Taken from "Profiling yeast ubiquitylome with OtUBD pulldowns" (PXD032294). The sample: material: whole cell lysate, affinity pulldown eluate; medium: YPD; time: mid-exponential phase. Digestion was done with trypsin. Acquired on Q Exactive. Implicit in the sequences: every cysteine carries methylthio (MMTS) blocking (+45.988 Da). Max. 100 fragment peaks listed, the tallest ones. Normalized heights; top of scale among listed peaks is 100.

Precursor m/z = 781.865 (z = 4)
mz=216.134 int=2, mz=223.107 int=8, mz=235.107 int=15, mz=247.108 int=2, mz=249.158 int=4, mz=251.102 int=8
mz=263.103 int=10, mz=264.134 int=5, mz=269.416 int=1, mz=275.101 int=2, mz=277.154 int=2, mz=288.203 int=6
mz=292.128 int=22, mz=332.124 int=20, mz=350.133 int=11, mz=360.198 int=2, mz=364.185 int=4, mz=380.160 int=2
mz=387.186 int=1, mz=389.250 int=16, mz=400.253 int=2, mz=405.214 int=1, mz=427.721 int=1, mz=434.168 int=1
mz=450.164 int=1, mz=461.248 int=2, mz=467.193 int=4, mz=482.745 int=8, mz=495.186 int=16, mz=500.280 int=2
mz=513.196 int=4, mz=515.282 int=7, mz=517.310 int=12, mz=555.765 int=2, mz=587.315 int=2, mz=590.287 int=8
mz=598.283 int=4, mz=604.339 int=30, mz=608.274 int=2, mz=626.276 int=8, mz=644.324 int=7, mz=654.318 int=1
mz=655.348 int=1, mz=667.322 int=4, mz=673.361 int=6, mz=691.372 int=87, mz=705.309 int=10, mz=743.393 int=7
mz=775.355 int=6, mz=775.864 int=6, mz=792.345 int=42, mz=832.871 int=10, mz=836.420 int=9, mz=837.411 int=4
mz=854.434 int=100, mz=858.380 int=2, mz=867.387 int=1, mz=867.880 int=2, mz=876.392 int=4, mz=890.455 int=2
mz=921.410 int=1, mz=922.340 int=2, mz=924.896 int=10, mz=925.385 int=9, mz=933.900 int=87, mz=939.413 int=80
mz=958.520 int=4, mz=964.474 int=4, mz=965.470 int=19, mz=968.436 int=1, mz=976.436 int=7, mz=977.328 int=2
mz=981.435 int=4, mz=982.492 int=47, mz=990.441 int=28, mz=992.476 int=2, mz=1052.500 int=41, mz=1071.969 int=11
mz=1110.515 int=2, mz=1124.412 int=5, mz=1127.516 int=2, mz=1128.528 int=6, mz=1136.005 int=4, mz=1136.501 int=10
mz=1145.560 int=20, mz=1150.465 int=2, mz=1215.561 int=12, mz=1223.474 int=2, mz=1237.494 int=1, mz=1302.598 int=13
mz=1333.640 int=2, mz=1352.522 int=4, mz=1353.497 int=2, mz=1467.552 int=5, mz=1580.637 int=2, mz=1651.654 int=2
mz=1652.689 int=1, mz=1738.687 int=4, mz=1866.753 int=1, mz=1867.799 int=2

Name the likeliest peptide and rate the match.
KSALDEVFGRDDTDDSDIYQYSSQTLR
Confidence in the match: 99%

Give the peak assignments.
{"288.203": "y2+", "389.250": "y3+", "517.310": "y4+", "604.339": "y5+", "691.372": "y6+", "854.434": "y7+", "427.721": "y7++", "982.492": "y8+", "1145.560": "y9+", "216.134": "b2+", "400.253": "b4+", "515.282": "b5+", "644.324": "b6+", "743.393": "b7+", "890.455": "b8+", "1333.640": "b12+", "667.322": "b12++", "775.355": "b14++", "832.871": "b15++", "876.392": "b16++", "933.900": "b17++", "990.441": "b18++", "1071.969": "b19++", "1136.005": "b20++", "500.280": "y4-NH3+", "587.315": "y5-NH3+", "673.361": "y6-H2O+", "836.420": "y7-H2O+", "837.411": "y7-NH3+", "964.474": "y8-H2O+", "965.470": "y8-NH3+", "482.745": "y8-H2O++", "1128.528": "y9-NH3+", "867.387": "b16-H2O++", "867.880": "b16-NH3++", "924.896": "b17-H2O++", "925.385": "b17-NH3++", "981.435": "b18-H2O++", "223.107": "internal YS-CO", "249.158": "internal IY-CO", "251.102": "internal YS", "264.134": "internal YQ-CO", "277.154": "internal IY", "292.128": "internal YQ", "387.186": "internal SALD", "405.214": "internal IYQ", "775.864": "b14++ isotope", "1136.501": "b20++ isotope"}

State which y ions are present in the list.
y2, y3, y4, y5, y6, y7, y8 and y9.

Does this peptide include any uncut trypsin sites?
2 found, after K1 and R10.

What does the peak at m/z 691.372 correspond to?
m/z 691.372, ion y6+, the last 6 residues (SSQTLR), charge 1+.